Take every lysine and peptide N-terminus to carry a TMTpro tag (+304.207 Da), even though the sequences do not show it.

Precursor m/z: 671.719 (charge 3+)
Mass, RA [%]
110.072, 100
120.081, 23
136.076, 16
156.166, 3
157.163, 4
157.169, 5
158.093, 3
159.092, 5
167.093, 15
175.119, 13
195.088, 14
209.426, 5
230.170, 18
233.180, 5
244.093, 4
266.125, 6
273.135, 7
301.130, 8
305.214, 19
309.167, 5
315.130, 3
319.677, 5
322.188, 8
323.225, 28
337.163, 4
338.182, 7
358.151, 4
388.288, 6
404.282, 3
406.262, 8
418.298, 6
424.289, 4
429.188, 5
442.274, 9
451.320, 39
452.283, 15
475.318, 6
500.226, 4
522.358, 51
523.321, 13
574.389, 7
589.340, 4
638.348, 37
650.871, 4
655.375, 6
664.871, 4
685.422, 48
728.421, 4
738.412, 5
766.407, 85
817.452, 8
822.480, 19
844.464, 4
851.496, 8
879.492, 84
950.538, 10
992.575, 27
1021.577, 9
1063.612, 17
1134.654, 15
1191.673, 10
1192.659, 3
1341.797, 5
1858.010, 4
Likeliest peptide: FADQLIAAGHYAK - 0.99
Elemental formula: C81[13C]14H147N19[15N]4O24 | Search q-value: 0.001 | Species: Homo sapiens | Order not shown by the fragments: none
Identified fragments:
  451.320 y1
  522.358 y2
  685.422 y3
  822.480 y4
  950.538 y6
  1021.577 y7
  452.283 b1
  523.321 b2
  638.348 b3
  766.407 b4
  879.492 b5
  992.575 b6
  1063.612 b7
  1134.654 b8
  1191.673 b9
  664.871 b10^2+
  424.289 a1
  738.412 a4
  851.496 a5
  167.093 int(GH-CO)
  195.088 int(GH)
  244.093 int(DQ)
  266.125 int(AGH)
  273.135 int(HY-CO)
  301.130 int(HY)
  315.130 int(ADQ)
  337.163 int(AAGH)
  358.151 int(GHY)
  429.188 int(AGHY)
  110.072 immonium H
  120.081 immonium F
  136.076 immonium Y
  305.214 tag ion

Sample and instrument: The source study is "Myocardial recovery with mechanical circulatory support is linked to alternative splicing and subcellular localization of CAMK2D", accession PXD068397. Organism of origin: Homo sapiens. Digestion protease: trypsin. Measured on Q Exactive HF-X. Multiply charged fragments may be listed at their singly charged m/z, since the data were charge-deconvoluted.